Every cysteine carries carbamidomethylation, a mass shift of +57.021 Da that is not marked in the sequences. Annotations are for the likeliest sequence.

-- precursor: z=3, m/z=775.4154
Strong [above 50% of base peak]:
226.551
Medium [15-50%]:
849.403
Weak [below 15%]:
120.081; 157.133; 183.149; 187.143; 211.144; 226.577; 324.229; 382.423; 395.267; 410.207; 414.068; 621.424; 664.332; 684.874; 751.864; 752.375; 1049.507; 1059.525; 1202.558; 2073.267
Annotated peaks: 849.403: y9 | 751.864: y15++ | 395.267: b4 | 664.332: y7 | 157.133: a2 | 621.424: b6
Match: ALPLLLSNPPTNMIGQSQSGTGK
Probability correct: 60%
Other contenders: nothing close

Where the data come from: The sample material stems from Fomitopsis pinicola. Digestion of the proteins employed trypsin. The measurements were made on Orbitrap Exploris 480.